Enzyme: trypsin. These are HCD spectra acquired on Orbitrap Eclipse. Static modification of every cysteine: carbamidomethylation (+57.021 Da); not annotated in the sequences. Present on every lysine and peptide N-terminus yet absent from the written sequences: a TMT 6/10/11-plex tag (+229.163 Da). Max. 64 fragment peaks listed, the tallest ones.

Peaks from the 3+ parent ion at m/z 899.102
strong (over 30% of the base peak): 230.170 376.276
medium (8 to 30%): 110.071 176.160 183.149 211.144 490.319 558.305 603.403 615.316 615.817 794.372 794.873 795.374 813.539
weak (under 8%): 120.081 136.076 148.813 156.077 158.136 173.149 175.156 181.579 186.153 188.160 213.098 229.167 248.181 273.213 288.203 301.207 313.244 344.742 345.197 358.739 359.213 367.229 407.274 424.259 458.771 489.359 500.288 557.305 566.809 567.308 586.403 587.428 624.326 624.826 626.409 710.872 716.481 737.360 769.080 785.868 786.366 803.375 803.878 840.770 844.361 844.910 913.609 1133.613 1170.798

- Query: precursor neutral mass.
  In daltons, 2694.284, from (m/z − 1.00728) × 3.

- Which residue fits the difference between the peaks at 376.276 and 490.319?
  That is a gap of 114.043, so it matches asparagine (N) (residue mass 114.043).

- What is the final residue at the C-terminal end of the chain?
  Lysine, written K.

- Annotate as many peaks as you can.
  230.17 is whole tag; 376.28 is y1+; 813.54 is y5+; 490.32 is y2+; 603.40 is y3+; 358.74 is b2++; 587.43 is b1+; 424.26 is b3++; 458.77 is b4-H3PO4++; 407.27 is y5++

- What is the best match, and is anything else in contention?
  KEMS(ph)T(ph)DDQDDVPLINK
Conf.: 0.99
Not ruled out: n/a

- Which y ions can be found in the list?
  y1, y2, y3 and y5.